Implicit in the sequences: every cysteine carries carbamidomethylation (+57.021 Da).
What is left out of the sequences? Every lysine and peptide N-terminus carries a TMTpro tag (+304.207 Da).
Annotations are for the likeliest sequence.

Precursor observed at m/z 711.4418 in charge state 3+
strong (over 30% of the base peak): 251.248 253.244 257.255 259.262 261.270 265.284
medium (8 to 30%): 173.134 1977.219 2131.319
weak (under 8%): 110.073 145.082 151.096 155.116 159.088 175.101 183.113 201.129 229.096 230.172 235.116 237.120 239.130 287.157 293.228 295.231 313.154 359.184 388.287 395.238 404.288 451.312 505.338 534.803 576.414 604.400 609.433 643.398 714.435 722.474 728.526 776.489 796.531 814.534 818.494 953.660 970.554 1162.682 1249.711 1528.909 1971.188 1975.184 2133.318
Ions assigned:
451.31 → y1
643.40 → y6²⁺
714.44 → y8²⁺
1528.91 → y9
404.29 → b1
505.34 → b2
604.40 → b3
776.49 → b5
1162.68 → b9
1249.71 → b10
576.41 → a3
Peptide candidates:
#1 VTVTAASLDSKK	0.90
Modified residues: only the fixed ones | Share of listed intensity explained: 5% | Neutral mass: 2131.304 Da

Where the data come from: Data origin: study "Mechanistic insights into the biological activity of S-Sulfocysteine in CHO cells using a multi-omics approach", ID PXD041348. Taxon: Cricetulus griseus. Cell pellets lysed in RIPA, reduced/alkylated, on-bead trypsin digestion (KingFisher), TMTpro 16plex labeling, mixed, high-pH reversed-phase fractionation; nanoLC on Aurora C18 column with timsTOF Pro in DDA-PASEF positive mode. Recorded for this sample: run type: fraction series; strain: CHO-K1 GS; material: cells; extract: tryptic peptides, high pH reversed-phase fraction; fraction: fraction 4. Proteins were subjected to digestion with trypsin. Analysis was carried out on timsTOF Pro.